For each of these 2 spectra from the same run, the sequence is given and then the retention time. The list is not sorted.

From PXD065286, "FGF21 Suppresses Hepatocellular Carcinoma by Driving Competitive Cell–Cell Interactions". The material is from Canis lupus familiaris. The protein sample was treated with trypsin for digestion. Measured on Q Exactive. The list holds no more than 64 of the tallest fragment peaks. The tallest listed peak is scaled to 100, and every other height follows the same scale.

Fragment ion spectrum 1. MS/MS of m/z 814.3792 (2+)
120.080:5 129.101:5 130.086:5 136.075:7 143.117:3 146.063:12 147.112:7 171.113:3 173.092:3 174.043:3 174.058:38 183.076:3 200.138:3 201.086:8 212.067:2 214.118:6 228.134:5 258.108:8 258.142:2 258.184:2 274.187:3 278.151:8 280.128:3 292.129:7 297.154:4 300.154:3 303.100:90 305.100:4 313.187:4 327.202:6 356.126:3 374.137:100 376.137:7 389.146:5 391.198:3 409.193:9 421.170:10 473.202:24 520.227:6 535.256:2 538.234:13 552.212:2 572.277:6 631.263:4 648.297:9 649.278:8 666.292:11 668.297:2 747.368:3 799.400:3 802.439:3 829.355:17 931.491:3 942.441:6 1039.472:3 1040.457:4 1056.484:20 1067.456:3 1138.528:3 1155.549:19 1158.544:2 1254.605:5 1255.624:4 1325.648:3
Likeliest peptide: (+42.01)-MEAVVNLYQEMMK
Match confidence: 0.99
Fragment annotation:
374.137,b3
303.100,b2
174.058,b1
473.202,b4
1056.484,y8
1155.549,y9
829.355,y6
538.234,y4
146.063,a1
666.292,y5
421.170,internal YQE
409.193,y3
201.086,internal EA
278.151,y2
258.108,internal QE
292.129,internal YQ
136.075,imm(Y)
147.112,y1
572.277,b5
942.441,y7
327.202,internal VNL
214.118,internal VN
520.227,y4-H2O
228.134,internal NL
129.101,y1-H2O
1254.605,y10
389.146,internal QEM
130.086,y1-NH3
313.187,internal VVN
173.092,internal EA-CO
799.400,b7
300.154,internal EAV
391.198,internal NLY
356.126,b3-H2O
143.117,internal AV-CO
171.113,internal AV
183.076,internal EA-H2O
1325.648,y11
200.138,internal NL-CO
1138.528,y9-NH3
552.212,internal YQEM
668.297,b6-H2O
tR = 96.1 min

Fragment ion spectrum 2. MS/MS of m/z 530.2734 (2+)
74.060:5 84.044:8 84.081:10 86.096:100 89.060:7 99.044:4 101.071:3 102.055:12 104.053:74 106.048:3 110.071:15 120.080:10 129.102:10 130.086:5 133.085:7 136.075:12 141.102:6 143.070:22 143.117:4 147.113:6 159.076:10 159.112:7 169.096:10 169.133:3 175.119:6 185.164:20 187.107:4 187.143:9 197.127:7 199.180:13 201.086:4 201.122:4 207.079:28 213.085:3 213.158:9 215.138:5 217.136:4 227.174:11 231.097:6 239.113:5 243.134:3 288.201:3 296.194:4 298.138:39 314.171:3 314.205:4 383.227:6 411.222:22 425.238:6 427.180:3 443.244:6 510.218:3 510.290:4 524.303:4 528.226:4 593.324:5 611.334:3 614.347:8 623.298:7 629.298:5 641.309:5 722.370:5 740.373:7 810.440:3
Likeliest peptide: LVTEPAEIMG
Match confidence: 0.99
Fragment annotation:
86.096,imm(L/I)
104.053,imm(M)
298.138,internal EPA
207.079,y2
411.222,internal PAEI
185.164,a2
102.055,imm(E)
169.096,internal PA
213.158,b2
84.044,imm(E-H2O)
740.373,b7
443.244,b4
231.097,internal TE
425.238,b4-H2O
141.102,internal PA-CO
593.324,b6-H2O
74.060,imm(T)
722.370,b7-H2O
215.138,internal EI-CO
201.122,internal VT
314.205,b3
201.086,internal AE
296.194,b3-H2O
611.334,b6
427.180,internal EPAE
314.171,internal AEI
243.134,internal EI
213.085,internal TE-H2O
tR = 42.5 min